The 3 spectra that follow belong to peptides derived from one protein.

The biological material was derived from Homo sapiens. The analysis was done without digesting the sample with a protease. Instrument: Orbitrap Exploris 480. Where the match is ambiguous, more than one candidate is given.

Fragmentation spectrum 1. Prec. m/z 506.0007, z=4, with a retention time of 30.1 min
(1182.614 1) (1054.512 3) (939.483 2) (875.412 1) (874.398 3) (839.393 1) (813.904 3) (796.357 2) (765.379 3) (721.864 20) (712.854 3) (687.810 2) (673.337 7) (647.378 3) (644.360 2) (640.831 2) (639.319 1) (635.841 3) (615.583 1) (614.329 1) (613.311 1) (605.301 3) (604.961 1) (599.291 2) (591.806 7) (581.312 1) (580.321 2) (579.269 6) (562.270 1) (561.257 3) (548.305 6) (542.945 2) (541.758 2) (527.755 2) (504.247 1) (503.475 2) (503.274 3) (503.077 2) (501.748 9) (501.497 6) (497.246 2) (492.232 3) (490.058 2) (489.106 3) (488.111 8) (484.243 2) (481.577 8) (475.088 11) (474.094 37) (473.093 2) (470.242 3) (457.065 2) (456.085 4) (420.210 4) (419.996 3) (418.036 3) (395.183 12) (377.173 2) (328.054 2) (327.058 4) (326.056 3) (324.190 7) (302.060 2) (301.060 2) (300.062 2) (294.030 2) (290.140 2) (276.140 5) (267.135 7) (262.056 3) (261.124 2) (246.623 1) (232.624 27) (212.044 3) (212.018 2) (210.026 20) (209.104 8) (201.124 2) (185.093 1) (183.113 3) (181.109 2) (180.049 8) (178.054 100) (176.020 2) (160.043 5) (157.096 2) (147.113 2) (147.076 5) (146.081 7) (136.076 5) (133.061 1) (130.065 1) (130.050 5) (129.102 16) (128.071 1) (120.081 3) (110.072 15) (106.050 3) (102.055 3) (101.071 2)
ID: HAWPSPYKDYEVKKEGS 0.99
Explained peaks: immonium E (102.06); y1 (106.05); immonium H (110.07); immonium Y (136.08); a2 (181.11); b2 (209.10); b4 2+ (246.62); b5 2+ (290.14); y6 2+ (324.19); b3-H2O (377.17); b3 (395.18); y4 (420.21); y8 2+ (470.24); y12 3+ (481.58); b8 2+ (484.24); b4 (492.23); prec-H2O 4+ (501.50); prec-NH3 4+ (501.75); int PYKD (504.25); y9 2+ (527.76); b9 2+ (541.76); y14 3+ (542.95); y5 (548.31); b5-H2O (561.26); b5 (579.27); y10 2+ (591.81); y15 3+ (604.96); y15 3+ iso1 (605.30); b16 3+ (639.32); y6 (647.38); y11 2+ (673.34); b11 2+ (687.81); y12-H2O 2+ (712.85); y12 2+ (721.86); y13 2+ (765.38); int PYKDYE (796.36); y14 2+ (813.90); b7 (839.39); y8 (939.48); y9 (1054.51); y10 (1182.61)

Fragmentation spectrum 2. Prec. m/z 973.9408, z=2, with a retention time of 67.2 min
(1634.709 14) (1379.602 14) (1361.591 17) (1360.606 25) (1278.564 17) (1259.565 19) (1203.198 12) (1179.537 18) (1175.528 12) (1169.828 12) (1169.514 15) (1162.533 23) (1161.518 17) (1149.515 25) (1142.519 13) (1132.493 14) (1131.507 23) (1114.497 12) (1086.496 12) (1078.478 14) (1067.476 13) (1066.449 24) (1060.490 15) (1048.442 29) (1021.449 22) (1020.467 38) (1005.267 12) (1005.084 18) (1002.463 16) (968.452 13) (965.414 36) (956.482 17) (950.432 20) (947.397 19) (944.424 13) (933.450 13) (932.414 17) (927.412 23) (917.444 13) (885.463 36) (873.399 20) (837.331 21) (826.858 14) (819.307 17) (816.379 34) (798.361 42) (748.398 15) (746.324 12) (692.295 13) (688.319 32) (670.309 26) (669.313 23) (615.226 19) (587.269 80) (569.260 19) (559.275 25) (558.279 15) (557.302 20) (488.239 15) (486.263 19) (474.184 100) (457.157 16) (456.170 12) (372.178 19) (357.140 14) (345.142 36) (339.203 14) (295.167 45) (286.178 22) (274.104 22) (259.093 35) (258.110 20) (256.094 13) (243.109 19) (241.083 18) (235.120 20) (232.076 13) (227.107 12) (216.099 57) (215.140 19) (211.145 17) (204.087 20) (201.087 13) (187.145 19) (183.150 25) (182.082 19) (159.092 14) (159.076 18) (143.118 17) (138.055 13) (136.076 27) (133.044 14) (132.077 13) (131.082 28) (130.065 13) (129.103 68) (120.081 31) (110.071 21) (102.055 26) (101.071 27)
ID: SQEEITQGFEETGDTLY 0.90
Explained peaks: immonium Q (101.07); immonium E (102.06); immonium F (120.08); int TG-CO (131.08); immonium Y (136.08); int TG (159.08); y1 (182.08); int IT-CO (187.15); int IT (215.14); b2 (216.10); int EE-H2O (241.08); int TGD-H2O (256.09); int QE (258.11); int EE (259.09); int TGD (274.10); y2 (295.17); b3 (345.14); int EEI (372.18); b4-H2O (456.17); b4-NH3 (457.16); b4 (474.18); a5 (559.28); b5-H2O (569.26); b5 (587.27); y6 (669.31); b6-H2O (670.31); b6 (688.32); y7 (798.36); b7 (816.38); b8 (873.40); prec-NH3 2+ (965.41); b9-H2O (1002.46); b9 (1020.47); b10-H2O (1131.51); b10-NH3 (1132.49); b10 (1149.52); b11 (1278.56); y12 (1360.61); b12-H2O (1361.59); b12 (1379.60)

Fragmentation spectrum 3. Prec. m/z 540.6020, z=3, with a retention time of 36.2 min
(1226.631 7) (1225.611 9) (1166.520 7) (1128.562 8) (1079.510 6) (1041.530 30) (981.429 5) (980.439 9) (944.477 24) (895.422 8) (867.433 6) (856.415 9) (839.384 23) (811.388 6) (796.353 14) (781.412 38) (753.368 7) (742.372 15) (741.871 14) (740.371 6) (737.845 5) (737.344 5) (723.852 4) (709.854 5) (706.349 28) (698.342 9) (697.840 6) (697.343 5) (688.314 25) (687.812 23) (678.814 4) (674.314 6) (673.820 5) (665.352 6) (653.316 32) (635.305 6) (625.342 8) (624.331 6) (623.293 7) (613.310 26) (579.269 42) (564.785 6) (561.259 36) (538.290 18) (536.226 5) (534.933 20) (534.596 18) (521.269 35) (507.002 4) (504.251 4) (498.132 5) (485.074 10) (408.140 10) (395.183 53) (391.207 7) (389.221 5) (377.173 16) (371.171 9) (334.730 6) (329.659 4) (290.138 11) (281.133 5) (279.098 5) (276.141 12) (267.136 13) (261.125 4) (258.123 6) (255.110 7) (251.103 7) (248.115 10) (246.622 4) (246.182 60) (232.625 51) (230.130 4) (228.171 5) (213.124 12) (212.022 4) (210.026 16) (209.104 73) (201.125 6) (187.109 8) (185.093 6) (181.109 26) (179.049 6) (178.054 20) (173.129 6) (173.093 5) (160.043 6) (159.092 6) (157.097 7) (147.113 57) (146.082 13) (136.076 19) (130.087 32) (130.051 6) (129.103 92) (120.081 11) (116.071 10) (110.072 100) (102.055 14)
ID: HAWPSPYKDYEVK 0.99
Explained peaks: immonium E (102.06); immonium H (110.07); y1-H2O (129.10); y1-NH3 (130.09); immonium Y (136.08); y1 (147.11); int PS-CO (157.10); immonium W (159.09); a2 (181.11); int PS (185.09); b2 (209.10); y2-H2O (228.17); int AW-CO (230.13); y2 (246.18); b4 2+ (246.62); int DY-CO (251.10); int AW (258.12); int PY (261.13); int DY (279.10); b5-H2O 2+ (281.13); b5 2+ (290.14); b6-H2O 2+ (329.66); int WPS (371.17); b3-H2O (377.17); int PYK (389.22); y6 2+ (391.21); b3 (395.18); int DYE (408.14); y8 2+ (521.27); prec-H2O 3+ (534.60); prec-H2O 3+ iso1 (534.93); y4 (538.29); b5-H2O (561.26); y9 2+ (564.79); b5 (579.27); y10 2+ (613.31); b10 2+ (623.29); y5-H2O (635.31); y5 (653.32); b11 2+ (687.81); b11 2+ iso1 (688.31); y11-H2O 2+ (697.34); y11-NH3 2+ (697.84); y11-NH3 2+ iso1 (698.34); y11 2+ (706.35); b12 2+ (737.34); b12 2+ iso1 (737.85); y12 2+ (741.87); y12 2+ iso1 (742.37); y6 (781.41); int PYKDYE (796.35); a7 (811.39); b7 (839.38); y7 (944.48); y8 (1041.53); y9 (1128.56); y10 (1225.61)

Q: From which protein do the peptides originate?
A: Retinoic acid-induced protein 3 (GPRC5A, Q8NFJ5).

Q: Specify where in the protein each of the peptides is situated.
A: SQEEITQGFEETGDTLY (301-317), HAWPSPYKDYEVK (341-353), HAWPSPYKDYEVKKEGS (341-357).

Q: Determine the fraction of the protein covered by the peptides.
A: 10% (34 of 357 residues).